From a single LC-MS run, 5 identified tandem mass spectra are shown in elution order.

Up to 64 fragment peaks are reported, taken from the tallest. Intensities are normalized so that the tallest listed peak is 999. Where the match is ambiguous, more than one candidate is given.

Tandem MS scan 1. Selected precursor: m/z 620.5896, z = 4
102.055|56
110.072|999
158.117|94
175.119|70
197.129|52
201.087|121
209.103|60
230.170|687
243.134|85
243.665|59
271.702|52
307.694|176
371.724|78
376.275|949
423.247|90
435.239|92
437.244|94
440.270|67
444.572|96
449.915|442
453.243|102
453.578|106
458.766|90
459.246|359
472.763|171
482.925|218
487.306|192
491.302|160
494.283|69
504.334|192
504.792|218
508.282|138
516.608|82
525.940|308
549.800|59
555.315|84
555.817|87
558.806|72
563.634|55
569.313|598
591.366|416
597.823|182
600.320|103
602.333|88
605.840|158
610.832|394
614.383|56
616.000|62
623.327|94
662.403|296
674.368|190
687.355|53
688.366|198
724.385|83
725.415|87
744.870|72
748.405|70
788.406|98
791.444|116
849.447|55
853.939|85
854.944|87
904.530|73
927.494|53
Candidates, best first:
1. (+229.16)-Q(+0.98)K(+229.16)YEETHAELEASQK(+229.16) - secure, 98%
Error: +3.3 ppm
Order taken from the database: Q1-Y3, T6-H7
Peak labels:
110.072 → H immonium
376.275 → y1
230.170 → tag ion
569.313 → b5²⁺
591.366 → y3
610.832 → b6-H2O²⁺
459.246 → b7³⁺
525.940 → b9³⁺
662.403 → y4
504.792 → b4²⁺
482.925 → b8³⁺
688.366 → b7²⁺
487.306 → y2-NH3
504.334 → y2
508.282 → y7-H2O²⁺
201.087 → int(AE)
791.444 → y5
788.406 → b9²⁺
243.134 → int(EL)
904.530 → y6
440.270 → b3²⁺
209.103 → int(HA)
102.055 → E immonium
563.634 → b10³⁺

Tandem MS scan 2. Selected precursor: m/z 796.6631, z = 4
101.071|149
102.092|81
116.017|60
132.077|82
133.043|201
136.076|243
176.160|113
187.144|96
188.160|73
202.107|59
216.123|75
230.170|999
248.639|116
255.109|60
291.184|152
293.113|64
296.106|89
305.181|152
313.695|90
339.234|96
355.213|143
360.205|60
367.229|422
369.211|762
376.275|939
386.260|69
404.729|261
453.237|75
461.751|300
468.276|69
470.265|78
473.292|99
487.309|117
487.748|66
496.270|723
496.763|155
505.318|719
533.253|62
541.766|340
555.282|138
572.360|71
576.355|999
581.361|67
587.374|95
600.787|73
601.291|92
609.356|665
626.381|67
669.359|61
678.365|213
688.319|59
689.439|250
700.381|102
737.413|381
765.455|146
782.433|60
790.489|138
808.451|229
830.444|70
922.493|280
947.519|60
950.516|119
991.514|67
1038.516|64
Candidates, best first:
1. (+229.16)-HELQANC(+57.02)YEEVK(+229.16)DRC(+57.02)TLAEK(+229.16) picked at isotope +3 - probable, 85%
2. another sequence or form - outside chance, 15%
Order taken from the database: Y8-R14
Peak labels:
230.170 → tag ion
576.355 → y3
376.275 → y1
369.211 → b4²⁺
496.270 → b2
505.318 → y2
609.356 → b3
367.229 → b1
737.413 → b4
541.766 → b7²⁺
461.751 → b6²⁺
922.493 → b6
404.729 → b5²⁺
689.439 → y4
136.076 → Y immonium
808.451 → b5
133.043 → C(cam) immonium
305.181 → b3²⁺
101.071 → Q immonium
790.489 → y5
950.516 → y6
487.309 → y2-H2O
248.639 → b2²⁺
700.381 → y13³⁺
473.292 → int(K(+229.16)D)
339.234 → a1
453.237 → b6-NH3²⁺
572.360 → int(VK(+229.16)D)
468.276 → a2
581.361 → a3
293.113 → int(YE)
533.253 → b7-NH3²⁺
360.205 → b4-H2O²⁺

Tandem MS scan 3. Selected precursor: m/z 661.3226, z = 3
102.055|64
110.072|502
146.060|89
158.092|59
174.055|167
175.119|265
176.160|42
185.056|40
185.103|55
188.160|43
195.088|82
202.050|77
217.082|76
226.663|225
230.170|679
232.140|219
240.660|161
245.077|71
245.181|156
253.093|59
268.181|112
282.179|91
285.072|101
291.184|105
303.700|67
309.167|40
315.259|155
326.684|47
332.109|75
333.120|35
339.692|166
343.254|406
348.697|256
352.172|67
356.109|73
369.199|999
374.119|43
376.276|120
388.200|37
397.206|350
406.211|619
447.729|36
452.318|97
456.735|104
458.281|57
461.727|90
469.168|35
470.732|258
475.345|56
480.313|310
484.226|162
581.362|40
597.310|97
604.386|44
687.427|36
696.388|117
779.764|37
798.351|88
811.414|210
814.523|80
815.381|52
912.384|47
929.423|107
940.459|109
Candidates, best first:
1. (+229.16)-LHTDDELNW(+31.99)LDHGR - probable, 90%
Error: -1.7 ppm
Order taken from the database: none
Peak labels:
369.199 → y3
230.170 → tag ion
406.211 → b5²⁺
110.072 → H immonium
343.254 → b1
397.206 → b5-H2O²⁺
480.313 → b2
175.119 → y1
470.732 → b6²⁺
348.697 → b4²⁺
232.140 → y2
811.414 → b5
339.692 → b4-H2O²⁺
484.226 → y4
240.660 → b2²⁺
315.259 → a1
696.388 → b4
940.459 → b6
929.423 → y7
291.184 → b3²⁺
452.318 → a2
597.310 → y5
282.179 → b3-H2O²⁺
461.727 → b6-H2O²⁺
798.351 → y6-NH3
195.088 → int(HG)
217.082 → int(TD)
332.109 → int(TDD)
245.077 → int(DE)
352.172 → y3-NH3
102.055 → E immonium
253.093 → int(DH)
158.092 → y1-NH3
185.103 → y3²⁺
815.381 → y6
581.362 → b3
333.120 → int(NW(+31.99))
469.168 → int(HTDD)

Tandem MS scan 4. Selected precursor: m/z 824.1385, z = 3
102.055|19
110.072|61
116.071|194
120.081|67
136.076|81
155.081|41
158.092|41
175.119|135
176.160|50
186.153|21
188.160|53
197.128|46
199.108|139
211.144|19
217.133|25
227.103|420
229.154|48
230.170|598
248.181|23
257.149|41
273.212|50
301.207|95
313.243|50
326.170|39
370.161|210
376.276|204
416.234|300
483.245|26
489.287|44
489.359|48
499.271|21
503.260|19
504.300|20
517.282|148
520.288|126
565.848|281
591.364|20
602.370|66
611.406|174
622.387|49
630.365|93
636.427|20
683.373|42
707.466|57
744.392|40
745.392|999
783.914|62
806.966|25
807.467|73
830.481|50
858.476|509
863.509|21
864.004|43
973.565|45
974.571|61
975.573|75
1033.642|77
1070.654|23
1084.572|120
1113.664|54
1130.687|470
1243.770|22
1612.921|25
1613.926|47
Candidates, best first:
1. (+229.16)-ADTLDLPEE(+14.02)LPGVK(+229.16)PFTR - probable, 85%
2. another sequence or form - outside chance, 15%
Error: +2.1 ppm
Order taken from the database: P7-E8, G12-K14, P15-T17
Peak labels:
745.392 → b5
230.170 → tag ion
858.476 → b6
1130.687 → y8
227.103 → int(PE)
416.234 → b2
565.848 → y8²⁺
370.161 → int(PEE(+14.02))
611.406 → int(PGVK(+229.16))
517.282 → b3
199.108 → int(PE-CO)
175.119 → y1
520.288 → y4
1084.572 → b8
301.207 → b1
630.365 → b4
1033.642 → y7
120.081 → F immonium
602.370 → a4
1113.664 → y8-NH3
830.481 → a6
273.212 → a1
622.387 → y9²⁺
229.154 → int(E(+14.02)L-CO)
1613.926 → y12+i
489.287 → a3
864.004 → y13²⁺+i
158.092 → y1-NH3
155.081 → int(PG)
257.149 → int(E(+14.02)L)
326.170 → int(DLP)
483.245 → int(LPEE(+14.02))
1612.921 → y12
806.966 → y12²⁺
1243.770 → y9
863.509 → y13²⁺
499.271 → b3-H2O
503.260 → y4-NH3
102.055 → E immonium
211.144 → int(LP)

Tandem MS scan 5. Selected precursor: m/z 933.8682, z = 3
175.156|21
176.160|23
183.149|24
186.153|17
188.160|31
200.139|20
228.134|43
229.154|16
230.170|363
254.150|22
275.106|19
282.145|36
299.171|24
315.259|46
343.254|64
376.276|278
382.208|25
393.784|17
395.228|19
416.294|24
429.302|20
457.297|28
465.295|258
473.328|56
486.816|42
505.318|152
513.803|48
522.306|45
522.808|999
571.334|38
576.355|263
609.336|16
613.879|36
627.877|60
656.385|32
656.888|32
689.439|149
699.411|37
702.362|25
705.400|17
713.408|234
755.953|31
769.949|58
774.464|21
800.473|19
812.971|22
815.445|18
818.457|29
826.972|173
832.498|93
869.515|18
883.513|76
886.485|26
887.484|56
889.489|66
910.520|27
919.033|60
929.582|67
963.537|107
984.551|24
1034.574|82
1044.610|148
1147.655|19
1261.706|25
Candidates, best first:
1. (+229.16)-LNK(+229.16)DDPIGNINLAME(+14.02)IAEK(+229.16) - probable, 90%
Error: +0.3 ppm
Order taken from the database: K3-D4
Peak labels:
522.808 → b5²⁺
230.170 → tag ion
376.276 → y1
576.355 → y3
465.295 → b4²⁺
713.408 → b9²⁺
826.972 → b11²⁺
505.318 → y2
689.439 → y4
1044.610 → b5
963.537 → y6
832.498 → y5
1034.574 → y7
883.513 → b12²⁺
929.582 → b4
343.254 → b1
627.877 → b7²⁺
919.033 → b13²⁺
769.949 → b10²⁺
513.803 → b5-H2O²⁺
315.259 → a1
228.134 → int(NI)
571.334 → b6²⁺
656.888 → b8²⁺+i
656.385 → b8²⁺
818.457 → b11-NH3²⁺
457.297 → b2
910.520 → b13-NH3²⁺
382.208 → int(PIGN)
1261.706 → y9
702.362 → int(NK(+229.16)DD)
299.171 → int(NLA)
984.551 → b14²⁺
200.139 → int(NI-CO)
429.302 → a2
1147.655 → y8
275.106 → int(ME(+14.02))
609.336 → int(PIGNIN)

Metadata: Organism(s): Mus musculus. Sample conditions: strain: C57BL/6 background; material: tibialis anterior muscle; health: mixed: healthy and Duchenne muscular dystrophy models; multiplexed genotypes: wild type, mdx, mdx52 (3 mice each); fraction: IEF fraction 55. Enzyme used for proteolysis: trypsin. Spectra were acquired by HCD fragmentation; the instrument was Q Exactive.